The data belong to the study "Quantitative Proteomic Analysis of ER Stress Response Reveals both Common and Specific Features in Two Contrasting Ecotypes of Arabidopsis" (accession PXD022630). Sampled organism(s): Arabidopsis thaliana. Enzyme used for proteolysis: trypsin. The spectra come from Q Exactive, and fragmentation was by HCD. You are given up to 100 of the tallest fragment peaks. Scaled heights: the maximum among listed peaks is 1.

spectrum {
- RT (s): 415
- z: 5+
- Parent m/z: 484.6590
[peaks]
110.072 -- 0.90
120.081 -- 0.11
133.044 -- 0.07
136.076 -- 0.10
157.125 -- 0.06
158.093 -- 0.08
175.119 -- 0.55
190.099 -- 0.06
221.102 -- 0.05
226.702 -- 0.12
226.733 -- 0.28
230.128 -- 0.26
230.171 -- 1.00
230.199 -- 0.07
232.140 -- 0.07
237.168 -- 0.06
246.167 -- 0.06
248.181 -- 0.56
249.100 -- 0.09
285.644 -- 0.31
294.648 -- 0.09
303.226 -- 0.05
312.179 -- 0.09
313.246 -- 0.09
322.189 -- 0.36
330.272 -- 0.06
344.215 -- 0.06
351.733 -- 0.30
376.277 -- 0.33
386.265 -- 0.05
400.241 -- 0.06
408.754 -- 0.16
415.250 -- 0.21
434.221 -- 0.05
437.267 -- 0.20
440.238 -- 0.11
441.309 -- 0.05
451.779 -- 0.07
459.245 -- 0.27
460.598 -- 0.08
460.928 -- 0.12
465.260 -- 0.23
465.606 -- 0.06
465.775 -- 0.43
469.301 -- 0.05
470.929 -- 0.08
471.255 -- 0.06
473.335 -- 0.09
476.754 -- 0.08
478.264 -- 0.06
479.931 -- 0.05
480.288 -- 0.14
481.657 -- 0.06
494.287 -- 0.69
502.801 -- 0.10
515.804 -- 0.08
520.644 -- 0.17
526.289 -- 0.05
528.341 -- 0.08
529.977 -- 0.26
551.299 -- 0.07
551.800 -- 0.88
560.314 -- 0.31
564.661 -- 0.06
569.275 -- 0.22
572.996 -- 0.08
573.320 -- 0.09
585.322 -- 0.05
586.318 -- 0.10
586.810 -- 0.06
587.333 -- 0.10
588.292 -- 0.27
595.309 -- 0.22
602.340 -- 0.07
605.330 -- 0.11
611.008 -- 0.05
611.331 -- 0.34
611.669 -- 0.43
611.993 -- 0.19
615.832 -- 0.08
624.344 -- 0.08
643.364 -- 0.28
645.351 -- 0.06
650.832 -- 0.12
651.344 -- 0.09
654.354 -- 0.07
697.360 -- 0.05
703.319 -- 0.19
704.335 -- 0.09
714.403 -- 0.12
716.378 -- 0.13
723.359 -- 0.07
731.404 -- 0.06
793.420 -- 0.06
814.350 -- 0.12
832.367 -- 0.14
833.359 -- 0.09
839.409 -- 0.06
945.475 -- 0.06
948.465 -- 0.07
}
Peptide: (tmt)-K(tmt)DGGGGGDQK(tmt)EDEHFR (strong, 90%)
PTMs: a TMT 6/10/11-plex tag on the N-terminus, a TMT 6/10/11-plex tag on K1 and a TMT 6/10/11-plex tag on K10; Calculated monoisotopic mass: 2418.2496 Da; Explained intensity: 59%; Cleavages seen: 13 of 15; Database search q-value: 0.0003; Observed mass: 2418.259 Da
Peak assignments: 230.171 -> whole tag, 110.072 -> immonium H, 551.800 -> b8^2+, 494.287 -> b7^2+, 175.119 -> y1, 465.775 -> b6^2+, 611.669 -> b12^3+ iso1, 322.189 -> y2, 611.331 -> b12^3+, 285.644 -> y4-H2O^2+, 351.733 -> b2^2+, 588.292 -> y4, 459.245 -> y3, 230.128 -> y3^2+, 529.977 -> b10^3+, 595.309 -> y7^2+, 437.267 -> b5^2+, 703.319 -> y5, 611.993 -> b12^3+ iso2, 408.754 -> b4^2+, 832.367 -> y6, 650.832 -> y8-NH3^2+, 814.350 -> y6-H2O, 120.081 -> immonium F, 573.320 -> b11^3+ iso1, 651.344 -> y8-NH3^2+ iso1, 704.335 -> y5 iso1, 294.648 -> y4^2+, 833.359 -> y6 iso1, 158.093 -> y1-NH3, 572.996 -> b11^3+, 615.832 -> b9^2+, 654.354 -> b13^3+, 602.340 -> internal K(tmt)ED, 400.241 -> b4-NH3^2+